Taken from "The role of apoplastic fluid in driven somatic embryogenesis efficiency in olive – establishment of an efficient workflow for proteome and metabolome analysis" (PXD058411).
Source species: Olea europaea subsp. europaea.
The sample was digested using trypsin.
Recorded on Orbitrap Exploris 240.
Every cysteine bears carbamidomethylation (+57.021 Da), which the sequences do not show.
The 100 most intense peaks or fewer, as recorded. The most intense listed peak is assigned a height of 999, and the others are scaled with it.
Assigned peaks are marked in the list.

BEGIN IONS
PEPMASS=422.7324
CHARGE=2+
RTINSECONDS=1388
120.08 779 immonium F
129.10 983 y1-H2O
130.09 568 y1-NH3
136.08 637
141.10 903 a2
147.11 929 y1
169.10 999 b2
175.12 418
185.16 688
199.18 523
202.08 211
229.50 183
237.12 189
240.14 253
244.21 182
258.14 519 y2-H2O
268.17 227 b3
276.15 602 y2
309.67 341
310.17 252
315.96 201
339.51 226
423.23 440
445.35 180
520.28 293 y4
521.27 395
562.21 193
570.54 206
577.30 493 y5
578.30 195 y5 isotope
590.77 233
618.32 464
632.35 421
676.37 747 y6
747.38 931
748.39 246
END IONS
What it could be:
1) PAVGPFEK | confident, 99%
Modified residues: none | Elemental formula: C40H61N9O11 | Monoisotopic mass: 843.4491 Da | Precursor error: +1.4 ppm | Intensity explained: 51% | Cleavages seen: 5 of 7 | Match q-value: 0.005 | Species: Olea europaea | Order taken from the database: P1-A2, P5-F6